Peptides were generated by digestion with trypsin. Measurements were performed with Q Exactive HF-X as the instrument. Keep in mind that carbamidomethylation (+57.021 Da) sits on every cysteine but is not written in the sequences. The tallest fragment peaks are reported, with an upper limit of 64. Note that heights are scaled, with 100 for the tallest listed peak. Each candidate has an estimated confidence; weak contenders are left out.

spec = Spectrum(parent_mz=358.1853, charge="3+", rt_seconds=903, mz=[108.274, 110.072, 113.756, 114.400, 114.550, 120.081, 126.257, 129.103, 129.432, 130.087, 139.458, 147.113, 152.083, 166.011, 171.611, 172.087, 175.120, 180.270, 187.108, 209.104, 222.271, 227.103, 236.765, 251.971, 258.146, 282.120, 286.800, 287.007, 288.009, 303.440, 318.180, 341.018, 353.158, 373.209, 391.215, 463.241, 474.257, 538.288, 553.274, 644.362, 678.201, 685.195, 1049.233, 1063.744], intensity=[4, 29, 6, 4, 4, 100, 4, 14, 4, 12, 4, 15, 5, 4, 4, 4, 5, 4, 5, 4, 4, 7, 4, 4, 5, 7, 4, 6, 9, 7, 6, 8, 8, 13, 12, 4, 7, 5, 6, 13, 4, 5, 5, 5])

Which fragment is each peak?
147.113 y(1) +K
373.209 y(3) +PE
187.108 y(3)^2
474.257 y(4) +T
644.362 y(6) +AV
391.215 y(7)^2 +H
463.241 y(9)^2 +SG
129.103 y(1)-18
130.087 y(1)-17
258.146 y(2)-18
209.104 internal HA
227.103 internal PE
282.120 internal SGH
353.158 internal SGHA
110.072 immonium H
120.081 immonium F

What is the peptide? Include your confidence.
  FSGHAVTPEK (99%)

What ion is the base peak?
That peak, m/z 120.081, is immonium F: the immonium ion of phenylalanine.

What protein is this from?
Probable short chain alcohol dehydrogenase/reductase (Rv3057c, I6YB11, Mycobacterium tuberculosis), residues 223 to 232.